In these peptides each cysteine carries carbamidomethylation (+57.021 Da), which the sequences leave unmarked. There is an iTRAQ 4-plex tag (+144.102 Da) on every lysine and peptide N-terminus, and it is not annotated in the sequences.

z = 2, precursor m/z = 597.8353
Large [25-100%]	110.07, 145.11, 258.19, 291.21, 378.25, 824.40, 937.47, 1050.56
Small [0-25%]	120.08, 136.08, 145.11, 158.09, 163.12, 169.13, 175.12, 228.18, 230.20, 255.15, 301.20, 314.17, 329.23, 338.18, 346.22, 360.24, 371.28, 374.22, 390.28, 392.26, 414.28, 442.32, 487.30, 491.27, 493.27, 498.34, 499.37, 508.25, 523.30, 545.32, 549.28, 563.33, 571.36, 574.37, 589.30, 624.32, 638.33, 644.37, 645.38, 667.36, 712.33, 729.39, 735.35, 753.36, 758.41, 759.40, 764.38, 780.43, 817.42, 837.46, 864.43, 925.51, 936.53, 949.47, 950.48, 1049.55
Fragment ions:
291.21 → y1+ +K
378.25 → y2+ +S
493.27 → y3+ +D
624.32 → y4+ +M
753.36 → y5+ +E
824.40 → y6+ +A
937.47 → y7+ +L
258.19 → b1+ +L
371.28 → b2+ +L
442.32 → b3+ +A
571.36 → b4+ +E
817.42 → b6+ +MD
360.24 → y2-H2O+
735.35 → y5-H2O+
230.20 → a1+
314.17 → internal-LAE
145.11 → whole tag
Top candidate: LLAEMDSK
Est. probability: 99%
Modifications: only the fixed ones; Calculated mass: 1193.6569 Da; Mass error: -0.8 ppm; Matched intensity: 52%; Bonds covered: 7 of 7; Source protein: Glutamine-rich protein 2 (Qrich2, Q3V2A7); Location: 214-221; Stretches of unproven order: none

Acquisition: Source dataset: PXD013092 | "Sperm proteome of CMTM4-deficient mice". The sample under study is from Mus musculus. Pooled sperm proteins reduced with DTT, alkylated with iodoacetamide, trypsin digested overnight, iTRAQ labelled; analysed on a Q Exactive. Conditions of this sample: material: sperm; itraq mix: Cmtm4 knockout and wild type. Digestion protease: trypsin. MS/MS acquired on Q Exactive.